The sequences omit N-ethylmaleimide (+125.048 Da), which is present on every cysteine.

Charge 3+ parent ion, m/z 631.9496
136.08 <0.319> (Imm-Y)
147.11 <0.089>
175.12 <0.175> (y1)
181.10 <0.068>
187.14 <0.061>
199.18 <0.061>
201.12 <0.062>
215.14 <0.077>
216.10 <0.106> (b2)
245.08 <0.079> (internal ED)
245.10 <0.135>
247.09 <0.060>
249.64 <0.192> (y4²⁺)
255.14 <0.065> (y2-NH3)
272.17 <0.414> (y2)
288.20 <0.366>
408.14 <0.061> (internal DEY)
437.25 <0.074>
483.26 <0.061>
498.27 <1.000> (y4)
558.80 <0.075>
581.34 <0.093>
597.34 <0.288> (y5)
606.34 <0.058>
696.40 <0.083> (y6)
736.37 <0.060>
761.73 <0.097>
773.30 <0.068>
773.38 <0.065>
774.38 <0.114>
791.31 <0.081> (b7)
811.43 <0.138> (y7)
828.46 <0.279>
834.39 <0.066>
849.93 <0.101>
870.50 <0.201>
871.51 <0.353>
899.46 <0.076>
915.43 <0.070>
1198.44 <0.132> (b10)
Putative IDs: {"SQTTEDEYEDVVPEPR": "99%"}
PTMs: none
Elemental formula: C79H120N20O34
Mass error: -0.3 ppm
Share of listed intensity explained: 52%
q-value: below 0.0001
Residues whose order the peaks leave open: S1-Q2, T3-E7, Y8-E9, P13-E14

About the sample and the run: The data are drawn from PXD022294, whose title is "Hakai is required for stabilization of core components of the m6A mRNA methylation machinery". Sample origin: Drosophila melanogaster. Sample conditions: strain: S2R+; material: cells; genotype: control knockdown (lacZ dsRNA). Cleavage enzyme: trypsin. For these measurements the instrument was Q Exactive Plus and fragmentation was done by HCD.